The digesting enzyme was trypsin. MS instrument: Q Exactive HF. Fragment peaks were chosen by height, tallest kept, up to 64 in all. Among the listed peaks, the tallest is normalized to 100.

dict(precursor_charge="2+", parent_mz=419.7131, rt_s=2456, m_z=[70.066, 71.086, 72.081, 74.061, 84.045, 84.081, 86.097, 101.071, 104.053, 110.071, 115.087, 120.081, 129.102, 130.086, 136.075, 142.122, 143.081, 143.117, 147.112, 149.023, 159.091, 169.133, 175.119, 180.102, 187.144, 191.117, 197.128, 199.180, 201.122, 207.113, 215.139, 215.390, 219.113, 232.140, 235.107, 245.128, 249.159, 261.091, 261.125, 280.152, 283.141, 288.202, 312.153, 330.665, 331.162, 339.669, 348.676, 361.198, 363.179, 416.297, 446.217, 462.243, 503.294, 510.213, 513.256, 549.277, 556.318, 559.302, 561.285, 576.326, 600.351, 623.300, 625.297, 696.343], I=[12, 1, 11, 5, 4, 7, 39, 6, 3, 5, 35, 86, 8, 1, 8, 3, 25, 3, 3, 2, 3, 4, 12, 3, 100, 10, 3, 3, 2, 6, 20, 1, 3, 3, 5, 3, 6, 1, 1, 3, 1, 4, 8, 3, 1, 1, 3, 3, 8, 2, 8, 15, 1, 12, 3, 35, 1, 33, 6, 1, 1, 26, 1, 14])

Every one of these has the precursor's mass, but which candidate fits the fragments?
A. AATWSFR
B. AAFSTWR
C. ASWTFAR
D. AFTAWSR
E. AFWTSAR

Answer: B
Matched b and y ions by option: 4 for A, 7 for B, 1 for C, 2 for D and 2 for E.

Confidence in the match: 99%
Annotation: 120.081: imm. F, 115.087: a2, 549.277: y4, 143.081: b2, 462.243: y3, 696.343: y5, 175.119: y1, 74.061: imm. T, 361.198: y2, 348.676: y5^2, 159.091: imm. W, 339.669: y5-18^2